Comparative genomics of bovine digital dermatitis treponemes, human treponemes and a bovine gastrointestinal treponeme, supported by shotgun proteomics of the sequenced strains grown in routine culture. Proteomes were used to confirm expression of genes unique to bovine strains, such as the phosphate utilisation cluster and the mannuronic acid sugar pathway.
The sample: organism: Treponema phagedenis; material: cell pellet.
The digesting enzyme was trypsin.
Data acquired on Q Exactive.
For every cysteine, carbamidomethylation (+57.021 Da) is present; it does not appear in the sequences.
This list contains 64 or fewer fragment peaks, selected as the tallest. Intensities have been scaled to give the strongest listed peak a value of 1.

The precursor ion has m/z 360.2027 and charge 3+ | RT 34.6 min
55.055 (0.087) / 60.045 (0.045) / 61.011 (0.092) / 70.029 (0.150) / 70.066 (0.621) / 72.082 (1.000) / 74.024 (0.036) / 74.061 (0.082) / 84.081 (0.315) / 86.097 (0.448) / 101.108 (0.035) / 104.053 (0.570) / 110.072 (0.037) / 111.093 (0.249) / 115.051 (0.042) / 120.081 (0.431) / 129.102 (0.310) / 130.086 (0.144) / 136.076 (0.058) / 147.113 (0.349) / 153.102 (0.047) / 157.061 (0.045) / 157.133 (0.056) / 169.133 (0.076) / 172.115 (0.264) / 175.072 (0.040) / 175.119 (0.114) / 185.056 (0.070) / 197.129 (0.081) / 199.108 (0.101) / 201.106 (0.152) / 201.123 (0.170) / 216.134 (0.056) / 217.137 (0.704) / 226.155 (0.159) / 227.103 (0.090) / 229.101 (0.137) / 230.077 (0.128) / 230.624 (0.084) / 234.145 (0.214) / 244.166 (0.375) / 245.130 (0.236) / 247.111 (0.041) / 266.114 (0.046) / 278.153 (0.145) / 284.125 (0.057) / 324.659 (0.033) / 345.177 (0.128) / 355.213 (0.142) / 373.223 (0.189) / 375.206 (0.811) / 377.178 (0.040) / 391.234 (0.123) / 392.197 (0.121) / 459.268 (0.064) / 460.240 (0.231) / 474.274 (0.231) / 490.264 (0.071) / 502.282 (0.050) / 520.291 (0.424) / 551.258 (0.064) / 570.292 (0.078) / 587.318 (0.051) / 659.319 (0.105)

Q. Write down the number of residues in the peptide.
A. Peptide length = 9 residues.

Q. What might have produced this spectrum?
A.
1. KPFFVPESK	confident

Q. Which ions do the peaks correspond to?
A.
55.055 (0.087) unknown / 60.045 (0.045) S immonium / 61.011 (0.092) unknown / 70.029 (0.150) unknown / 70.066 (0.621) P immonium / 72.082 (1.000) V immonium / 74.024 (0.036) unknown / 74.061 (0.082) y1^2+ / 84.081 (0.315) K-NH3 immonium / 86.097 (0.448) unknown / 101.108 (0.035) a1 / 104.053 (0.570) unknown / 110.072 (0.037) unknown / 111.093 (0.249) unknown / 115.051 (0.042) unknown / 120.081 (0.431) F immonium / 129.102 (0.310) y1-H2O / 130.086 (0.144) y1-NH3 / 136.076 (0.058) unknown / 147.113 (0.349) y1 / 153.102 (0.047) unknown / 157.061 (0.045) unknown / 157.133 (0.056) unknown / 169.133 (0.076) unknown / 172.115 (0.264) unknown / 175.072 (0.040) unknown / 175.119 (0.114) unknown / 185.056 (0.070) unknown / 197.129 (0.081) unknown / 199.108 (0.101) unknown / 201.106 (0.152) unknown / 201.123 (0.170) unknown / 216.134 (0.056) y2-H2O / 217.137 (0.704) unknown / 226.155 (0.159) b2 / 227.103 (0.090) unknown / 229.101 (0.137) unknown / 230.077 (0.128) unknown / 230.624 (0.084) y4^2+ / 234.145 (0.214) y2 / 244.166 (0.375) unknown / 245.130 (0.236) unknown / 247.111 (0.041) unknown / 266.114 (0.046) unknown / 278.153 (0.145) unknown / 284.125 (0.057) unknown / 324.659 (0.033) unknown / 345.177 (0.128) y3-H2O / 355.213 (0.142) b3-H2O / 373.223 (0.189) b3 / 375.206 (0.811) unknown / 377.178 (0.040) unknown / 391.234 (0.123) unknown / 392.197 (0.121) int(PFF) / 459.268 (0.064) unknown / 460.240 (0.231) y4 / 474.274 (0.231) unknown / 490.264 (0.071) unknown / 502.282 (0.050) b4-H2O / 520.291 (0.424) b4 / 551.258 (0.064) unknown / 570.292 (0.078) unknown / 587.318 (0.051) unknown / 659.319 (0.105) unknown

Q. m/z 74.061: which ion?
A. m/z 74.061 represents y1^2+, namely the last residue (K), charge 2+.

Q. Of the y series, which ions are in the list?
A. y1, y2 and y4.